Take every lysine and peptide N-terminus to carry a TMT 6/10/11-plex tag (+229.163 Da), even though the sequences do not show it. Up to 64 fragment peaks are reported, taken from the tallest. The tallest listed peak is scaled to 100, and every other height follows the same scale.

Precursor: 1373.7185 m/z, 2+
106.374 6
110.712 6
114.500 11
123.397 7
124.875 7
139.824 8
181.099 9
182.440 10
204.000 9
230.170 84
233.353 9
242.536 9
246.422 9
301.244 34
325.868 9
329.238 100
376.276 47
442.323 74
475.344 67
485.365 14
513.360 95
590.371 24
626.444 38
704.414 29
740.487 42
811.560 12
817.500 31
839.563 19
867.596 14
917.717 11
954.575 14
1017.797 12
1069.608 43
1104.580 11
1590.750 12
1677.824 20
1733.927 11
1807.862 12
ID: VIAINVDDPDAANYNDINDVK 99%
Modifications: only the fixed ones; Mass error: -0.1 ppm; Explained intensity: 80%; Bond coverage: 13 of 20; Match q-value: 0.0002; Source protein: inorganic diphosphatase (PPA1, A0A8C0Q6A3); Protein positions: 156-176; Species: Canis lupus; Neutral mass: 2745.422 Da; Order not fixed by the main ion series: P9-D16
Fragment ions:
- 376.276: y(1)
- 475.344: y(2)
- 590.371: y(3)
- 704.414: y(4)
- 817.500: y(5)
- 1677.824: y(13)
- 329.238: b(1)
- 442.323: b(2)
- 513.360: b(3)
- 626.444: b(4)
- 740.487: b(5)
- 839.563: b(6)
- 954.575: b(7)
- 1069.608: b(8)
- 301.244: a(1)
- 485.365: a(3)
- 811.560: a(6)
- 230.170: whole tag

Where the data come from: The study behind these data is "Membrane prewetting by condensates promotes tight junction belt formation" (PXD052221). The sample material stems from Canis lupus familiaris. The sample: strain: MDCK-II. The peptides come from proteins digested with trypsin. Which instrument? Orbitrap Fusion Lumos.